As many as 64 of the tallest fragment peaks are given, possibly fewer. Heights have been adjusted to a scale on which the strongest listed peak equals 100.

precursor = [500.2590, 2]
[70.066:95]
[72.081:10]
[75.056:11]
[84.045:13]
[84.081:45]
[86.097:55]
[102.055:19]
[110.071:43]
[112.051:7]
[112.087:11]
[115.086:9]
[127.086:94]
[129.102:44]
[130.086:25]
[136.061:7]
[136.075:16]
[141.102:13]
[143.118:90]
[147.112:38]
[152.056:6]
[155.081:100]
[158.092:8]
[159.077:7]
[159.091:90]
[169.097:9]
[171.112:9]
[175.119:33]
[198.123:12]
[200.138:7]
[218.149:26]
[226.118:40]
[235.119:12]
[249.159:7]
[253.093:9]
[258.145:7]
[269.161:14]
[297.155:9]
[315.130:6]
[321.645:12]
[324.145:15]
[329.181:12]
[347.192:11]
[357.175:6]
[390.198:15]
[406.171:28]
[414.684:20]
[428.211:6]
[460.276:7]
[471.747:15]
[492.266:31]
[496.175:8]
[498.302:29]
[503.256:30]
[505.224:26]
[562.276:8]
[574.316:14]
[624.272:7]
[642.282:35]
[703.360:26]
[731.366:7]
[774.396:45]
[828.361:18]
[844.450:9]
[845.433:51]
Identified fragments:
| m/z | ion |
|---|---|
| 147.112 | y1 +K |
| 218.149 | y2 +A |
| 347.192 | y3 +E |
| 460.276 | y4 +L |
| 574.316 | y5 +N |
| 703.360 | y6 +E |
| 774.396 | y7 +A |
| 845.433 | y8 +A |
| 471.747 | y9(2+) +P |
| 155.081 | b2 +GP |
| 226.118 | b3 +A |
| 297.155 | b4 +A |
| 129.102 | y1-H2O |
| 130.086 | y1-NH3 |
| 200.138 | y2-H2O |
| 329.181 | y3-H2O |
| 127.086 | a2 |
| 198.123 | a3 |
| 269.161 | a4 |
| 141.102 | internal PA-CO |
| 169.097 | internal PA |
| 315.130 | internal AEN |
| 357.175 | internal ENL |
| 428.211 | internal AENL |
| 70.066 | imm P |
| 84.045 | imm E-H2O |
| 84.081 | imm K-NH3 |
| 86.097 | imm L/I |
| 102.055 | imm E |
Peptide candidates:
#1 GPAAENLEAK: near certain
Modifications: none | Chemical formula: C42H70N12O16 | Precursor error: +0.2 ppm | Matched intensity: 56% | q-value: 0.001 | Source protein: Protein piccolo (Pclo, Q9QYX7) | Taxon: Mus musculus | Order not shown by the fragments: none

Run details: The origin of the sample is Mus musculus. Experimental condition: genotype: wild type. Cleavage enzyme: trypsin. Recorded with HCD fragmentation (instrument: Q Exactive Plus).